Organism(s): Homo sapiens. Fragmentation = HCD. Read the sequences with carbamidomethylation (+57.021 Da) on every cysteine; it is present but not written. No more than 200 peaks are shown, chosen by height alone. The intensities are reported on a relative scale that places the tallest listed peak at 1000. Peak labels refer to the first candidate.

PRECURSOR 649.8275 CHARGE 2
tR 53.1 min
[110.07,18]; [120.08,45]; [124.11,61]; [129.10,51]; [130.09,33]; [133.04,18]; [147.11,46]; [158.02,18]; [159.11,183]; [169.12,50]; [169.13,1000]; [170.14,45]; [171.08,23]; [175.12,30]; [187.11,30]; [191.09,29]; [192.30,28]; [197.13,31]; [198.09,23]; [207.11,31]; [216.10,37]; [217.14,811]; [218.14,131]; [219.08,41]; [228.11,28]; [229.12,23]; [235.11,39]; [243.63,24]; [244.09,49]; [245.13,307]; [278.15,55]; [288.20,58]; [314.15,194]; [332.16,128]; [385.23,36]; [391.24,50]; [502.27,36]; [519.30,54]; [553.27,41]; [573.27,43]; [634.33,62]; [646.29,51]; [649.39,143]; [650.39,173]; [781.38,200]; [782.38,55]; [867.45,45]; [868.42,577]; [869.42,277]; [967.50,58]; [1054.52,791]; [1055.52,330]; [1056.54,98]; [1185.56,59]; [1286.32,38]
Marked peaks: {"217.14": "a2", "1054.52": "y9", "868.42": "y7", "1055.52": "y9 M+1", "245.13": "b2", "869.42": "y7 M+1", "314.15": "b3-H2O", "159.11": "int SV-CO", "218.14": "a2 M+1", "332.16": "b3", "634.33": "y5", "1185.56": "y10", "967.50": "y8", "278.15": "y2", "519.30": "y4", "129.10": "y1-H2O", "391.24": "y3", "244.09": "int N[Deamidated]Q", "147.11": "y1", "120.08": "immonium F", "219.08": "int MS", "235.11": "int SF", "216.10": "int N[Deamidated]Q-CO", "502.27": "y4-NH3", "130.09": "y1-NH3", "207.11": "int SF-CO", "187.11": "int SV", "191.09": "int MS-CO"}
ID: LMSVSFN[Deamidated]QLMK, probability 98%
Elemental formula: C57H95N13O17S2 | Error: -0.4 ppm | From protein: Glucokinase regulatory protein (GCKR, Q14397) | Order taken from the database: S5-F6